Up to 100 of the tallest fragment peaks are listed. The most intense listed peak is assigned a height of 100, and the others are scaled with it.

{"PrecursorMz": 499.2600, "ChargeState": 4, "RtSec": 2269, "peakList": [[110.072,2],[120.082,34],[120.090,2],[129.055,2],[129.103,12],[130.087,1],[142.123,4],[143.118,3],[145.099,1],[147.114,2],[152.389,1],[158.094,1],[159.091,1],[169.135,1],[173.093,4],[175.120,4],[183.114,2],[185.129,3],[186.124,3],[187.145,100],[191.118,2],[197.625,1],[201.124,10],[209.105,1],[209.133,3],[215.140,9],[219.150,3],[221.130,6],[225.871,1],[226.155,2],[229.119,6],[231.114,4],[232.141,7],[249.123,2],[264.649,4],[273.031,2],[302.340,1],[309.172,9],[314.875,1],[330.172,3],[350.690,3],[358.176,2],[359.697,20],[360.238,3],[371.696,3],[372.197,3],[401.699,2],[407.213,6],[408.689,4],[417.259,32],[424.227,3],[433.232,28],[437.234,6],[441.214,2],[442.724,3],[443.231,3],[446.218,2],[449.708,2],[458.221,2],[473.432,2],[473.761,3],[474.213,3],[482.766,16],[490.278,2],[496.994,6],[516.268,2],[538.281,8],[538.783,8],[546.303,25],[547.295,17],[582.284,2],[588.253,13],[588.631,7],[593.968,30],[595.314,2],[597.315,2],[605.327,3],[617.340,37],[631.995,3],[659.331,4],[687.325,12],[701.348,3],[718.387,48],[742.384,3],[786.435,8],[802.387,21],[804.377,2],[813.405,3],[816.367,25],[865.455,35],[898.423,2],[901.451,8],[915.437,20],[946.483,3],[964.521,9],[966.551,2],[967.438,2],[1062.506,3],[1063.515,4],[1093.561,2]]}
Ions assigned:
175.120	y1 +R
232.141	y2 +G
360.238	y3 +K
417.259	y4 +G
209.133	y4(2+)
546.303	y5 +E
617.340	y6 +A
309.172	y6(2+)
718.387	y7 +T
359.697	y7(2+)
865.455	y8 +F
433.232	y8(2+)
964.521	y9 +V
482.766	y9(2+)
1093.561	y10 +E
593.968	y16(3+)
215.140	b2 +TI
802.387	b7
401.699	b7(2+)
901.451	b8 +V
158.094	y1-17
264.649	y5-18(2+)
350.690	y7-18(2+)
424.227	y8-18(2+)
473.761	y9-18(2+)
538.281	y10-18(2+)
442.724	b8-17(2+)
187.145	a2
145.099	int TA-28
173.093	int TA
186.124	int GK
201.124	int VE-28
221.130	int FT-28
229.119	int VE
231.114	int FT-18
249.123	int FT
474.213	int GRME
120.082	imm. F
538.783	y10-18(2+) M+1
Sequence: TIGRMENVEVFTAEGKGR
Probability: 0.99
Other contenders: none close
Modifications: none; Error: +2.9 ppm; Explained intensity: 69%; Cleavages seen: 12 of 17; Source protein: Histone-lysine N-methyltransferase SMYD1 (SMYD1, Q8NB12); Residues: 2-19; Order not shown by the fragments: T1-I2, G3-N7

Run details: Species sampled: Homo sapiens. The protein sample was treated with trypsin for digestion. Frag. method: HCD.